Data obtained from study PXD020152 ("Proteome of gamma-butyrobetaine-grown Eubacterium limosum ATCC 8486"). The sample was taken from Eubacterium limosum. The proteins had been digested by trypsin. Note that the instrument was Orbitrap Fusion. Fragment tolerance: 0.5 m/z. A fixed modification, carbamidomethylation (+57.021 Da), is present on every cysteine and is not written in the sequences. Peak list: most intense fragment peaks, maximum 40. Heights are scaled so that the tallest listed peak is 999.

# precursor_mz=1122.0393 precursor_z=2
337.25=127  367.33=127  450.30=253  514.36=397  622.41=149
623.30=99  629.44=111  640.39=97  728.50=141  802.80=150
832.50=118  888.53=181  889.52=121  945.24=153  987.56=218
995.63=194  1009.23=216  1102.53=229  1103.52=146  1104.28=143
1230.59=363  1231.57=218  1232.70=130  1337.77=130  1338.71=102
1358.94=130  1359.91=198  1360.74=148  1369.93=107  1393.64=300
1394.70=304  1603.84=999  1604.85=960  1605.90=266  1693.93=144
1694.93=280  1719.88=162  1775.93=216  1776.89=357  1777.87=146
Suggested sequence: EPGALGDPLYQDVCTIFYGK [99%]
Molecular formula: C102H151N23O32S | Calculated mass: 2242.0616 Da | Share of listed intensity explained: 70% | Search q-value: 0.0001 | Organism: Eubacterium limosum
Ion assignments:
ion	m/z
b4-H2O	337.25
y3	367.33
b5-H2O	450.30
y4	514.36
b7-H2O	622.41
b7	640.39
y6	728.50
b9-H2O	832.50
y7	888.53
y7 isotope	889.52
y16++	945.24
y8	987.56
b10-H2O	995.63
y18++	1009.23
y9	1102.53
y9 isotope	1103.52
y10	1230.59
y10 isotope	1231.57
b13-H2O	1337.77
y11	1393.64
y11 isotope	1394.70
y13	1603.84
y13 isotope	1604.85
y15	1775.93